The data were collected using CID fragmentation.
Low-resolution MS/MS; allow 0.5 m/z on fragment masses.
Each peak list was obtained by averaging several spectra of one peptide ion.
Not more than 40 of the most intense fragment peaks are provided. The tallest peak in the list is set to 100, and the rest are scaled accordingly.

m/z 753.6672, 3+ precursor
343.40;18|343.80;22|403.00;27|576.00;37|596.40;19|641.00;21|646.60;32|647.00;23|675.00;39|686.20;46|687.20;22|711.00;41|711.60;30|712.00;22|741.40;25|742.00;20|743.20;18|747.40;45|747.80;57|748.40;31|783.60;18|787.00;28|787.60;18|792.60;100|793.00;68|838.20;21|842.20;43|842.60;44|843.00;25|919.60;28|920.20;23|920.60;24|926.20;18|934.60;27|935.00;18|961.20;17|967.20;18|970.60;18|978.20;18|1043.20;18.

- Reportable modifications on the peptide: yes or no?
  Yes: carbamidomethylation on C14.

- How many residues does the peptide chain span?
  Residue count: 20.

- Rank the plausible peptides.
  GDFAGQVYETTEDC[Carbamidomethyl]PSVVER [confident, 99%]

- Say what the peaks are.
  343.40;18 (?)|343.80;22 (y6++)|403.00;27 (y3)|576.00;37 (b6)|596.40;19 (y10++)|641.00;21 (?)|646.60;32 (y11++)|647.00;23 (?)|675.00;39 (b7)|686.20;46 (y6)|687.20;22 (y6 iso1)|711.00;41 (y12++)|711.60;30 (?)|712.00;22 (?)|741.40;25 (?)|742.00;20 (?)|743.20;18 (?)|747.40;45 (?)|747.80;57 (precursor-H2O+++)|748.40;31 (?)|783.60;18 (?)|787.00;28 (b14++)|787.60;18 (?)|792.60;100 (y13++)|793.00;68 (?)|838.20;21 (b8)|842.20;43 (?)|842.60;44 (y14++)|843.00;25 (?)|919.60;28 (?)|920.20;23 (?)|920.60;24 (?)|926.20;18 (?)|934.60;27 (y16++)|935.00;18 (?)|961.20;17 (y8)|967.20;18 (b9)|970.60;18 (y17++)|978.20;18 (b18++)|1043.20;18 (?).

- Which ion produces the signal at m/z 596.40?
  The peak at m/z 596.40 belongs to y10++, i.e. the last 10 residues (TEDCPSVVER), charge 2+.

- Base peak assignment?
  The signal at m/z 792.60 corresponds to y13++, namely the last 13 residues (YETTEDCPSVVER), charge 2+.

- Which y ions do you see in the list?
  y3, y6, y8, y10, y11, y12, y13, y14, y16 and y17.

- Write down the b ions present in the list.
  b6, b7, b8, b9, b14 and b18.